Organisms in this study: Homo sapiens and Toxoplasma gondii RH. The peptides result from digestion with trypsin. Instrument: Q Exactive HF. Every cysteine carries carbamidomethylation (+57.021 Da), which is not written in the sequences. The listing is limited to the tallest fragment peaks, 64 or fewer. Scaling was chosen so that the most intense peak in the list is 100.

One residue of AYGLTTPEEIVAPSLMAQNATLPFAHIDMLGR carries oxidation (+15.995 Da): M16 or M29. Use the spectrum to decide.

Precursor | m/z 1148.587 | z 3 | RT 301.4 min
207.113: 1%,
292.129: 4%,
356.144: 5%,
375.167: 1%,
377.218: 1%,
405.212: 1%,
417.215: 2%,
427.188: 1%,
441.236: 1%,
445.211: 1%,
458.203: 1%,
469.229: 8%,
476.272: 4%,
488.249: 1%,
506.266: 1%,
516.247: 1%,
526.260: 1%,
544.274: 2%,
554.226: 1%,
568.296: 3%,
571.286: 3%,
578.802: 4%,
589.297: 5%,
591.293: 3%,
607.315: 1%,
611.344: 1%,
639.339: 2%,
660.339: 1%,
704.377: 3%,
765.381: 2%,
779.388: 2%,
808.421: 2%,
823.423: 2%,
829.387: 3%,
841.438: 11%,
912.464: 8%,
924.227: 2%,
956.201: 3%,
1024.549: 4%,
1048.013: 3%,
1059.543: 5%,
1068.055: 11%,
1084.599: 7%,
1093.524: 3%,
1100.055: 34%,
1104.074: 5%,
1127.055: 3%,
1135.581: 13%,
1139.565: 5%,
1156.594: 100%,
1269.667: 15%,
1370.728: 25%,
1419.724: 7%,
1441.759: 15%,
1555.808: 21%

Ion(s) y12 at 1370.728, y13 at 1441.759 and y14 at 1555.808: match for M16, no match for M29. The modification is placed on M16, which gives AYGLTTPEEIVAPSLM[Oxidation]AQNATLPFAHIDMLGR.

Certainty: 99%
Explained peaks: 207.113 [a2], 292.129 [b3], 356.144 [int PEE], 377.218 [a4], 405.212 [b4], 445.211 [int PSLM[Oxidation]], 469.229 [int PEEI], 476.272 [y4], 488.249 [b5-H2O], 506.266 [b5], 516.247 [int PSLM[Oxidation]A], 568.296 [int PEEIV], 578.802 [y10^2], 589.297 [b6-H2O], 591.293 [y5], 607.315 [b6], 639.339 [int PEEIVA], 704.377 [y6], 823.423 [y7-H2O], 841.438 [y7], 912.464 [y8], 1059.543 [y9], 1068.055 [y20-CH4SO^2], 1100.055 [y20^2], 1127.055 [y21-NH3^2], 1135.581 [y21^2], 1139.565 [y10-NH3], 1156.594 [y10], 1269.667 [y11], 1370.728 [y12], 1441.759 [y13], 1555.808 [y14]